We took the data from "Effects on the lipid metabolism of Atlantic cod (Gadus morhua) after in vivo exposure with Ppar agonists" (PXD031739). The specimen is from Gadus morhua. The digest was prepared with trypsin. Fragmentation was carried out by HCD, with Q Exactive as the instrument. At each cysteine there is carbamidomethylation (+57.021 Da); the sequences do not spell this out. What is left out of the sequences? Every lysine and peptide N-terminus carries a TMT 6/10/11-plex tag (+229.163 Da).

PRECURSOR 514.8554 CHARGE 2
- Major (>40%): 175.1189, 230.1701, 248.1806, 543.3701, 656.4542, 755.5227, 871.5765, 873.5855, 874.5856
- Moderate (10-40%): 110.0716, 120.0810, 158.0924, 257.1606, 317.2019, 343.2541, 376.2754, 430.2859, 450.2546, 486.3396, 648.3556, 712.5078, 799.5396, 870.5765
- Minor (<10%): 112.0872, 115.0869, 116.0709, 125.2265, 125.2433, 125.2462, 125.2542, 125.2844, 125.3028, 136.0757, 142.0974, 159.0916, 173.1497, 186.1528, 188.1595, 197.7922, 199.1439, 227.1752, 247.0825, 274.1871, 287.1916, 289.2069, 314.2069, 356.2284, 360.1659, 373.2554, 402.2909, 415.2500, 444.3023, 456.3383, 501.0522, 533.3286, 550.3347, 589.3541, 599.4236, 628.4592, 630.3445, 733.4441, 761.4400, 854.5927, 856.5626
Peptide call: SLILVVR
Certainty: firm, 99%
Theoretical neutral mass: 1027.6957 Da; Explained intensity: 50%; Bond coverage: 6 of 6; Precursor neutral mass: 1027.696 Da; Order not shown by the fragments: none
Identified fragments: 112.0872 [imm. R-NH3] | 158.0924 [y1-NH3] | 175.1189 [y1] | 199.1439 [internal VV] | 227.1752 [internal LI] | 230.1701 [whole tag] | 257.1606 [y2-NH3] | 274.1871 [y2] | 289.2069 [a1] | 317.2019 [b1] | 356.2284 [y3-NH3] | 373.2554 [y3] | 402.2909 [a2] | 430.2859 [b2] | 486.3396 [y4] | 543.3701 [b3] | 599.4236 [y5] | 628.4592 [a4] | 656.4542 [b4] | 712.5078 [y6] | 755.5227 [b5] | 854.5927 [b6]